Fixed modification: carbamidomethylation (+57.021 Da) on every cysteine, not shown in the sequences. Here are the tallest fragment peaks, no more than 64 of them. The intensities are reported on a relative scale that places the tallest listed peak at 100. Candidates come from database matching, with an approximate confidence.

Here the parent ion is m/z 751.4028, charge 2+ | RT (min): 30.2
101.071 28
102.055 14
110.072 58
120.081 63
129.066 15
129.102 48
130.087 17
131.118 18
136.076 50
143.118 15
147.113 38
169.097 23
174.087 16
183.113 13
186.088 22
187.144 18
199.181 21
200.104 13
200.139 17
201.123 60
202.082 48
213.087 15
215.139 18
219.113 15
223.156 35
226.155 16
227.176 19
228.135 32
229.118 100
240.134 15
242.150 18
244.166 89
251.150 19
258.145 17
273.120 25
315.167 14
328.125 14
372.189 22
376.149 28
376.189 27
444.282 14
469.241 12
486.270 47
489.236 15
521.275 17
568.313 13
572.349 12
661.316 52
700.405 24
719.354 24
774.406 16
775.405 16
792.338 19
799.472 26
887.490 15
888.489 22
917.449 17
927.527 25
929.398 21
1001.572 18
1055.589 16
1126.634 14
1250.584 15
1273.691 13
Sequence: VEFAQQVQQSLPK
Match probability: 99%
Modifications: none; Chemical formula: C67H108N18O21; Bond coverage: 10 of 12; Measured neutral mass: 1500.791 Da; Peptide ends: one end was not made by the enzyme; Stretches of unproven order: V1-E2, S10-L11
Peak labels:
147.113  y1
244.166  y2
444.282  y4
572.349  y5
700.405  y6
799.472  y7
927.527  y8
1055.589  y9
1126.634  y10
1273.691  y11
229.118  b2
376.189  b3
129.102  y1-H2O
130.087  y1-NH3
226.155  y2-H2O
201.123  a2
101.071  Q immonium
102.055  E immonium
120.081  F immonium

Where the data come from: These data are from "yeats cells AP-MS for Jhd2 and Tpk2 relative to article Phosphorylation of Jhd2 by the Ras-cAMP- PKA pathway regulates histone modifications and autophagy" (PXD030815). The sample was sourced from Saccharomyces cerevisiae. Recorded for this sample: material: affinity-purified protein complexes from cell lysate; medium: YPD rich medium; time: grown to OD600 1.0; extract: anti-FLAG or IgG bead affinity purification, on-bead trypsin digest. Digestion enzyme: trypsin. The measurements used Q Exactive HF as the mass spectrometer and HCD for fragmentation.